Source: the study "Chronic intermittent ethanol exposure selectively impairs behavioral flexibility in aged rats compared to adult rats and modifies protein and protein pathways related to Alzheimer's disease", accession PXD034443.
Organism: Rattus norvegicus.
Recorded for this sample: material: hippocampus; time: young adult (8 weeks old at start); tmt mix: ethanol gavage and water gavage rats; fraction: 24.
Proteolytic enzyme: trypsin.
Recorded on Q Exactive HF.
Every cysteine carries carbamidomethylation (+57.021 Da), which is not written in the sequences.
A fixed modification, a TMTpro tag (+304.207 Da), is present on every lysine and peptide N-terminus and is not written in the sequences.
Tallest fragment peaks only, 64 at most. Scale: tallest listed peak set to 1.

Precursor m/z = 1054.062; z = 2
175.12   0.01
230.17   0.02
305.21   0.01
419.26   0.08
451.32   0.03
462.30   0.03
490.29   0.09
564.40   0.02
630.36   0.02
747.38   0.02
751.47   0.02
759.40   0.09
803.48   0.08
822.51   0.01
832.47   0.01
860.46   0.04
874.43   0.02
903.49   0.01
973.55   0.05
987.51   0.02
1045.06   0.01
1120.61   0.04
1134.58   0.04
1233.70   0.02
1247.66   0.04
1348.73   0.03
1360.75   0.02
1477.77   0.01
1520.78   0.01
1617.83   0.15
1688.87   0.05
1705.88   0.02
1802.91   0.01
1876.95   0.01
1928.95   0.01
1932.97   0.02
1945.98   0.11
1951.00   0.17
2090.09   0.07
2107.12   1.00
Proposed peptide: NAPCILFIDEIDAVGR (0.99)
Modifications: only the fixed ones | Elemental formula: C87[13C]7H152N22[15N]2O28S | Theoretical neutral mass: 2106.1104 Da
Annotated peaks:
  2107.12 precursor
  1617.83 y14
  490.29 b2
  759.40 y7
  419.26 b1
  973.55 b6
  1688.87 y15
  1134.58 y10
  1247.66 y11
  860.46 b5
  1120.61 b7
  462.30 a2
  1348.73 b9
  874.43 y8
  747.38 b4
  1705.88 b12
  987.51 y9
  1233.70 b8
  630.36 y6
  1360.75 y12
  175.12 y1
  305.21 cleaved tag
  832.47 a5
  1045.06 precursor-18(2+)
  1477.77 b10
  1520.78 y13